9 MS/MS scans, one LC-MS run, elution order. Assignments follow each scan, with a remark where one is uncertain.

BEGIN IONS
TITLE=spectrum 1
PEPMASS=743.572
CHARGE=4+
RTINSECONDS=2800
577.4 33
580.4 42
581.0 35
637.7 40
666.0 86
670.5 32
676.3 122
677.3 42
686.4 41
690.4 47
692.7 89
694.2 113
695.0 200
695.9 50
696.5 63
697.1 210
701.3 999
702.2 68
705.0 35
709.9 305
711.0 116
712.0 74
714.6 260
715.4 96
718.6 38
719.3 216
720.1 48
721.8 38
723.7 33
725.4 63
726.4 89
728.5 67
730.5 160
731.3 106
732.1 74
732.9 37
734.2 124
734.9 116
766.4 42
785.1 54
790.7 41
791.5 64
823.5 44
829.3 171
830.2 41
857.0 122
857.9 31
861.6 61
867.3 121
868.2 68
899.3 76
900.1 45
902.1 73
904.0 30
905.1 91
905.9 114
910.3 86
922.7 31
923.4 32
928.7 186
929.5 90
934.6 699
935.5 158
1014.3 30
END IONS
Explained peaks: no assignments
Peptide matches: unidentified
Precursor neutral mass: 2970.259 Da

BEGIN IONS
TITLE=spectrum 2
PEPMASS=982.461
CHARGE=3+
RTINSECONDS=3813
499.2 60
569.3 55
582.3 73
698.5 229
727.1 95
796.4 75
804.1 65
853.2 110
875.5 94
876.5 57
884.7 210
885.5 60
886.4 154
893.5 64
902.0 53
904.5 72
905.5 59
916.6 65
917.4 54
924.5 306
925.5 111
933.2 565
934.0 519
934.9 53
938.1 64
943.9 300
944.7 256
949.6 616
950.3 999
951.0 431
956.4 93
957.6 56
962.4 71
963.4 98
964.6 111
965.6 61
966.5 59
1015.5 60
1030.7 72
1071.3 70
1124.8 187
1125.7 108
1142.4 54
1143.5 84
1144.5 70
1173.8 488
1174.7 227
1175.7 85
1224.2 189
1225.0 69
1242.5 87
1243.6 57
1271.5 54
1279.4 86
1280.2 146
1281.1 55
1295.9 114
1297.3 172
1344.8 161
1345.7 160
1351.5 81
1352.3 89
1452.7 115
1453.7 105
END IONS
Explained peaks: 886.4 (y8); 1015.5 (y9); 1143.5 (y10); 1242.5 (y11); 1452.7 (y13); 727.1 (y13 2+); 1173.8 (y21 2+); 1224.2 (y22 2+); 1344.8 (y24 2+); 499.2 (b4); 796.4 (b7); 902.0 (b16 2+); 1295.9 (y24-H3PO4 2+); 582.3 (b5-H2O); 698.5 (b13-H3PO4 2+); 1124.8 (y21-H3PO4 2+ or y20 2+); 1351.5 (b25-H3PO4 2+ or b24 2+); 949.6 (prec-H3PO4 3+); 1144.5 (y10 isotope); 1453.7 (y13 isotope)
Peptide matches:
- PC(cam)LQTPVTSERGS(ph)PIVQEPEEASEPK - likely, 75%
- PC(cam)LQTPVT(ph)SERGSPIVQEPEEASEPK - long shot, 10%
- PC(cam)LQTPVTS(ph)ERGSPIVQEPEEASEPK - long shot, 10%
Localization is not certain.
Precursor neutral mass: 2944.361 Da

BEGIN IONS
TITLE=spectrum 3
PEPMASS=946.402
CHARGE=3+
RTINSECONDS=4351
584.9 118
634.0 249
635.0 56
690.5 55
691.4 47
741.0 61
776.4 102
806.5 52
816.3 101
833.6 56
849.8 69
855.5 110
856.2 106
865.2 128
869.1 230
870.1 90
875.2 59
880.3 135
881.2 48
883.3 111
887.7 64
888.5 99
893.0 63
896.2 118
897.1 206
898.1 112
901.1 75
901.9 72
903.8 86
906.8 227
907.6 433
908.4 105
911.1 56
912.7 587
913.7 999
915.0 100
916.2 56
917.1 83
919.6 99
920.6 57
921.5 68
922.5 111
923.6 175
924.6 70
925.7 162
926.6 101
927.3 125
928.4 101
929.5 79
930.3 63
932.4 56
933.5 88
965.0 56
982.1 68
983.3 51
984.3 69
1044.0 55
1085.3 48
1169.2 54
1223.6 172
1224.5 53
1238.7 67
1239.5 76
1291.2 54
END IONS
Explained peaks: 634.0 (y11 2+); 741.0 (y13 2+); 776.4 (y14 2+); 869.1 (y16 2+); 925.7 (y17 2+); 982.1 (y18 2+); 912.7 (b18 2+); 856.2 (b8-H2O); 913.7 (prec-H3PO4 3+)
Peptide matches:
- S(ph)SSC(cam)GDAELLGQATLPVGS(ph)PSRPM(ox)SR selected as M+1 - long shot, 20%
- SS(ph)SC(cam)GDAELLGQATLPVGS(ph)PSRPM(ox)SR selected as M+1 - long shot, 10%
- SSS(ph)C(cam)GDAELLGQATLPVGS(ph)PSRPM(ox)SR selected as M+1 - long shot, 10%
- S(ph)SSC(cam)GDAELLGQATLPVGSPSRPM(ox)S(ph)R selected as M+1 - long shot, 10%
Localization is not certain.
Precursor neutral mass: 2836.184 Da (M+1 peak)

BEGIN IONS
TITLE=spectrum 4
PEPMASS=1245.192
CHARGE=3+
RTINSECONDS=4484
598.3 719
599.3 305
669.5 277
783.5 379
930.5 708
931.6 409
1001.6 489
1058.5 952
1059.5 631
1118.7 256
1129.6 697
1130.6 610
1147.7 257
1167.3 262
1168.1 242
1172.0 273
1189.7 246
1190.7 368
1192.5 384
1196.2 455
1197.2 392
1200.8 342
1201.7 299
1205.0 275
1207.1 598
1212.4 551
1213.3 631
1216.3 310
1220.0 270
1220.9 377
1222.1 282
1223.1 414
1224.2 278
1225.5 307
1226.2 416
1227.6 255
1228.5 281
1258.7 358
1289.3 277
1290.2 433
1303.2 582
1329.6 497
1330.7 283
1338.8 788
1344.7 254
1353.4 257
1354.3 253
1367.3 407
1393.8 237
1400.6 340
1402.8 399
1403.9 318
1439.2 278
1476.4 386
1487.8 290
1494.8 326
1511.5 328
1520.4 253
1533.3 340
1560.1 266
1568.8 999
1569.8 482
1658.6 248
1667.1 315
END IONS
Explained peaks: 598.3 (y5); 669.5 (y6); 783.5 (y7); 930.5 (y8); 1001.6 (y9); 1058.5 (y10); 1129.6 (y11); 1258.7 (y12); 1329.6 (y13); 1400.6 (y14); 1658.6 (y30 2+); 1226.2 (y33 3+); 1167.3 (b20 2+); 1303.2 (b23 2+); 1338.8 (b24 2+); 1367.3 (b25 2+); 1402.8 (b26 2+); 1476.4 (b27 2+); 1533.3 (b28 2+); 1568.8 (b29 2+); 1667.1 (b31 2+); 1118.7 (b20-H3PO4 2+); 1189.7 (b22-H3PO4 2+); 1289.3 (b24-H3PO4 2+); 1353.4 (b26-H3PO4 2+); 1393.8 (b26-H2O 2+); 1212.4 (prec-H3PO4 3+); 599.3 (y5 isotope); 931.6 (y8 isotope); 1059.5 (y10 isotope); 1130.6 (y11 isotope); 1330.7 (y13 isotope)
Peptide matches:
- GVNFAEEPM(ox)RSDS(ph)EN(deam)GEEEEAAEAGAFNAPVINR - likely, 75%
- GVN(deam)FAEEPM(ox)RSDS(ph)ENGEEEEAAEAGAFNAPVINR - long shot, 15%
Precursor neutral mass: 3732.554 Da

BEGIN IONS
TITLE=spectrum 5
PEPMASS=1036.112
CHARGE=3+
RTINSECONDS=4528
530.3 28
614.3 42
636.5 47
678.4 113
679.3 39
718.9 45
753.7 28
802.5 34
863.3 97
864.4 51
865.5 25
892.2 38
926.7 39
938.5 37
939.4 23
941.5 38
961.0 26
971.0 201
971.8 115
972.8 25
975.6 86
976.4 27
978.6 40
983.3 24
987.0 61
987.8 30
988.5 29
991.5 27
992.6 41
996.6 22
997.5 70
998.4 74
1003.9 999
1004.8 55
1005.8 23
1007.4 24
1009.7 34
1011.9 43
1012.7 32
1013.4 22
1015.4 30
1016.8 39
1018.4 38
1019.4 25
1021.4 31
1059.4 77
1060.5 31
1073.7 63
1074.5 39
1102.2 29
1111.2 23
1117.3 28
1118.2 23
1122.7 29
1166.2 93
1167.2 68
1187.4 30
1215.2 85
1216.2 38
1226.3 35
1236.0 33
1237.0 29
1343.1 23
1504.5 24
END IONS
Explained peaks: 678.4 (y6); 863.3 (y8); 1059.4 (y10); 718.9 (y13 2+); 802.5 (y14 2+); 1236.0 (y21 2+); 636.5 (b6); 1122.7 (b19 2+); 1215.2 (b21 2+); 892.2 (b16-H3PO4 2+); 975.6 (b17-H3PO4 2+); 1073.7 (b19-H3PO4 2+); 1102.2 (b20-H3PO4 2+); 1166.2 (b21-H3PO4 2+); 1003.9 (prec-H3PO4 3+); 679.3 (y6 isotope); 864.4 (y8 isotope); 1060.5 (y10 isotope)
Peptide matches:
- GRIPIVAQNS(ph)EEES(ph)PLS(ph)PVGQPMGM(ox)AR - toss-up, 40%
- GRIPIVAQNS(ph)EEES(ph)PLS(ph)PVGQPM(ox)GMAR - long shot, 35%
Localization is not certain.
Precursor neutral mass: 3105.314 Da

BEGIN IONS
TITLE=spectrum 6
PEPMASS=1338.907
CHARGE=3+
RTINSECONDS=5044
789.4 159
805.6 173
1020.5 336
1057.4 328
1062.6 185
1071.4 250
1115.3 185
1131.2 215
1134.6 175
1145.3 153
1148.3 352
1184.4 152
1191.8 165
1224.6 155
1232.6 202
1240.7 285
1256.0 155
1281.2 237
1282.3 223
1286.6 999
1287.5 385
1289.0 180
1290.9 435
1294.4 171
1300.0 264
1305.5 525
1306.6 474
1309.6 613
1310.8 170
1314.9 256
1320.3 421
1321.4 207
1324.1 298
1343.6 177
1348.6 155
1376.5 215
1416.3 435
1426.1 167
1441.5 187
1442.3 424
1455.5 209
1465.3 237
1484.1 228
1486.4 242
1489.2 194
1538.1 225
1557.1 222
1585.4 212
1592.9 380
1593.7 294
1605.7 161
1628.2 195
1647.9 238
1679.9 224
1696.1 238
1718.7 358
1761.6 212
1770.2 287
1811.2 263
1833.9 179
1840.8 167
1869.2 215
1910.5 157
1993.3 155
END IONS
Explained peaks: 805.6 (y7); 1020.5 (y9); 1232.6 (y11); 1286.6 (y24 2+); 1592.9 (y30 2+); 1628.2 (y31 2+); 1833.9 (y34 2+); 1441.5 (b13); 1869.2 (b35 2+); 1605.7 (y15-NH3); 1343.6 (y25 2+ or b13-H3PO4); 1305.5 (prec-H3PO4 3+)
Peptide matches:
- KSMS(ph)EDAGPQESNPSADDFTSESTSDVLNTSLETVTR selected as M+2 - toss-up, 40%
- KS(ph)MSEDAGPQESNPSADDFTSESTSDVLNTSLETVTR selected as M+2 - long shot, 35%
- KSMSEDAGPQES(ph)NPSADDFTSESTSDVLNTSLETVTR selected as M+2 - long shot, 5%
Localization is not certain.
Precursor neutral mass: 4013.699 Da (M+2 peak)

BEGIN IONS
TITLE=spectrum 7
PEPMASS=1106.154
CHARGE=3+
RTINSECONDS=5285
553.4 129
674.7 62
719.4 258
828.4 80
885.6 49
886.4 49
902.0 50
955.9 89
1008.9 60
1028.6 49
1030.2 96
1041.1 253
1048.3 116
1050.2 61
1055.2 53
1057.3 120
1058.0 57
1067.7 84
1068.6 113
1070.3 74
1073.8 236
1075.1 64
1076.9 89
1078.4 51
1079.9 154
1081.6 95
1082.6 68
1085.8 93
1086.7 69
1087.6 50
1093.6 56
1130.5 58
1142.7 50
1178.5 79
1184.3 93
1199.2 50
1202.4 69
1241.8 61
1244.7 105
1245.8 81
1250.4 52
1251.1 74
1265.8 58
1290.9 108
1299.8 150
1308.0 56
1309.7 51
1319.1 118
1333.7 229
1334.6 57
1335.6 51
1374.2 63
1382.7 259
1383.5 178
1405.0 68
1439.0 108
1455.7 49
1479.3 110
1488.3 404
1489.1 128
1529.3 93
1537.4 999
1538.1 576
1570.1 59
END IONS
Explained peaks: 553.4 (y5); 828.4 (y7); 1067.7 (y18 2+); 1299.8 (y22 2+); 719.4 (b7); 1130.5 (b20 2+); 1382.7 (b24 2+); 1537.4 (b27 2+); 885.6 (b9-H2O); 886.4 (b9-NH3); 1081.6 (b20-H3PO4 2+); 1309.7 (b23-H2O 2+); 1333.7 (b24-H3PO4 2+); 1085.8 (b11-H3PO4 or b19-H2O 2+); 1439.0 (b26-H3PO4 2+ or y25-H2O 2+); 1073.8 (prec-H3PO4 3+)
Peptide matches:
- VQPPSPLPSS(ph)IDSNS(ph)S(ph)PEEATQFQPIVPK - long shot, 15%
- VQPPSPLPS(ph)SIDSNS(ph)S(ph)PEEATQFQPIVPK - long shot, 15%
- VQPPSPLPSS(ph)IDS(ph)NSS(ph)PEEATQFQPIVPK - long shot, 15%
- VQPPSPLPS(ph)SIDS(ph)NSS(ph)PEEATQFQPIVPK - long shot, 10%
Localization is not certain.
Precursor neutral mass: 3315.440 Da

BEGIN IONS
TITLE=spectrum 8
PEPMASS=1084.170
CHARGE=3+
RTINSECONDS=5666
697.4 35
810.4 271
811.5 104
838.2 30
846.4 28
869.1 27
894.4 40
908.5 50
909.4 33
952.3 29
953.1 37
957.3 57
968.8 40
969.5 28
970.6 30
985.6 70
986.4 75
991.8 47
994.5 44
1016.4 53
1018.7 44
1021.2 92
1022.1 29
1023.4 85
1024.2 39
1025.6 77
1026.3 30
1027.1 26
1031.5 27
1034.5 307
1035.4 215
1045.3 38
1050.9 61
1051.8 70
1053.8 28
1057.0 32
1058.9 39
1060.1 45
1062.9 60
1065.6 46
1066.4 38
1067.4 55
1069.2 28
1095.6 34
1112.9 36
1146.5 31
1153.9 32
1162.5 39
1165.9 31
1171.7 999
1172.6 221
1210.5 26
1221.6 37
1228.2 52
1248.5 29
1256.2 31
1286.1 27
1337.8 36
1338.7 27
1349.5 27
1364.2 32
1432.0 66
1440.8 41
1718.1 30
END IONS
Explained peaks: 810.4 (y8); 994.5 (y10); 1095.6 (y11); 1021.2 (y20 2+); 1171.7 (y23 2+); 1228.2 (y24 2+); 697.4 (b8-H3PO4); 1034.5 (a11); 811.5 (y8 isotope)
Peptide matches:
- LGGSAES(ph)LIPGFQPTQGDAFTTPSFSAGTAEK selected as M+1 - toss-up, 45%
- LGGS(ph)AESLIPGFQPTQGDAFTTPSFSAGTAEK selected as M+1 - toss-up, 40%
Localization is not certain.
Precursor neutral mass: 3249.488 Da (M+1 peak)

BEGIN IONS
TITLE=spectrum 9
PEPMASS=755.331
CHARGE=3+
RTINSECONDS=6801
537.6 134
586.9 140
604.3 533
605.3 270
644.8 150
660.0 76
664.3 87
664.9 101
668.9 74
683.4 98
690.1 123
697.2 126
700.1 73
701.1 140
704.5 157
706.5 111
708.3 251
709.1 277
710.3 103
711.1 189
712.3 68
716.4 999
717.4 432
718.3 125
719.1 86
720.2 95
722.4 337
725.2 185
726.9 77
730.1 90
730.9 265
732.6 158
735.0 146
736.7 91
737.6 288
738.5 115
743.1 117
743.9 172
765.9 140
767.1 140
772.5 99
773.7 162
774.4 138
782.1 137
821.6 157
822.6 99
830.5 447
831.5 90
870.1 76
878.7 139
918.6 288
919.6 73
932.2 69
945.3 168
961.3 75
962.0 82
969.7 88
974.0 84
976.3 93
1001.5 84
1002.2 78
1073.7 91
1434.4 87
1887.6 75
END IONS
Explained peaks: 604.3 (y6); 945.3 (y9); 1073.7 (y10); 537.6 (y10 2+); 644.8 (y12 2+); 962.0 (y17 2+); 976.3 (b8); 660.0 (b11 2+); 773.7 (b13 2+); 1001.5 (b18 2+); 586.9 (b10-H2O 2+); 725.2 (b13-H3PO4 2+); 821.6 (b14-H2O 2+); 708.3 (y13 2+ or b12-H2O 2+); 830.5 (y8 or b14 2+); 722.4 (prec-H3PO4 3+); 605.3 (y6 isotope)
Peptide matches:
- S(ph)SSS(ph)PELQTLQDILGDLGDK selected as M+1 - long shot, 30%
- SSS(ph)S(ph)PELQTLQDILGDLGDK selected as M+1 - long shot, 20%
- SS(ph)SS(ph)PELQTLQDILGDLGDK selected as M+1 - long shot, 20%
- S(ph)SS(ph)SPELQTLQDILGDLGDK selected as M+1 - long shot, 5%
Localization is not certain.
Precursor neutral mass: 2262.971 Da (M+1 peak)

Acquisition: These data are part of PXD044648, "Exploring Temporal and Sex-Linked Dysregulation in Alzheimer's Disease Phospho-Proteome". The sample is from Mus musculus. Global hippocampal phosphoproteome profiling of the 5XFAD familial Alzheimer's disease mouse model versus wild-type mice across three ages (three, six and nine months) with equal numbers of males and females. These runs belong to the nine-month time point. Conditions of this sample: material: hippocampus; time: 9 months of age; extract: TiO2-enriched phosphopeptides. Protease for the digest: trypsin. Fragment spectra were generated by CID and measured on LTQ Orbitrap Elite. Fragment m/z values are accurate only to about 0.5.